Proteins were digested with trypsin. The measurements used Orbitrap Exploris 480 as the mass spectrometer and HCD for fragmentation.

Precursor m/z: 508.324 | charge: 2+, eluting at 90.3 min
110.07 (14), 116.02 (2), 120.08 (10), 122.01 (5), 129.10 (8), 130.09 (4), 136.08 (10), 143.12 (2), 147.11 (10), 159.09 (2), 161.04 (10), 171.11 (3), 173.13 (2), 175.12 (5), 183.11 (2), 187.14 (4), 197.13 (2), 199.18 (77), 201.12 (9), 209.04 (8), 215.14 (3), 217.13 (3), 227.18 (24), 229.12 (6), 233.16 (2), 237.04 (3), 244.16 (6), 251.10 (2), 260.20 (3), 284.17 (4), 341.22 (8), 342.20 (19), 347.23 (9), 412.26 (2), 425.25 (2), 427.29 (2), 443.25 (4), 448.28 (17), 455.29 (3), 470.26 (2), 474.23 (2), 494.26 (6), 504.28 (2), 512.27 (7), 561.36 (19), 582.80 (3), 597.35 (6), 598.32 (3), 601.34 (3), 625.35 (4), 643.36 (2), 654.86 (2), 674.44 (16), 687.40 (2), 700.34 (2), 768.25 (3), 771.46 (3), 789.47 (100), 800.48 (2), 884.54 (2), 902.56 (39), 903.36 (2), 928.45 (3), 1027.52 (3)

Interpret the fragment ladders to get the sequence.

The precursor ion at m/z 508.324 carries charge 2+, so its neutral mass is 1014.633 Da.

Here is the y series, read from the C-terminus and starting from water plus a proton (19.018):
y1 147.11: +128.09 = K
y2 260.20: +113.09 = L/I
y3 347.23: +87.03 = S
y4 448.28: +101.05 = T
y5 561.36: +113.08 = L/I
y6 674.44: +113.08 = L/I
y7 789.47: +115.03 = D
y8 902.56: +113.09 = L/I
What remains between the final y ion and the whole peptide (MH+)? 113.08 = L/I

b ladder, read from the N-terminal end, beginning with a proton (1.007):
b2 227.18: +226.17 = perhaps L/I + L/I
b3 342.20: +115.02 = D
b4 455.29: +113.09 = L/I

Peptide match ILDIITSLK; calc. mass 1014.632 Da. These steps cannot tell L from I.

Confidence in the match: 99%
Annotation: 129.10 y(1)-H2O, 130.09 y(1)-NH3, 147.11 y(1), 173.13 internal SL-CO, 183.11 internal SL-H2O, 187.14 internal IT-CO, 197.13 internal IT-H2O, 199.18 a(2), 201.12 internal SL, 215.14 internal IT, 227.18 b(2), 229.12 internal LD, 260.20 y(2), 342.20 b(3), 347.23 y(3), 427.29 a(4), 443.25 internal DIIT, 448.28 y(4), 455.29 b(4), 561.36 y(5), 674.44 y(6), 771.46 y(7)-H2O, 789.47 y(7), 884.54 y(8)-H2O, 902.56 y(8)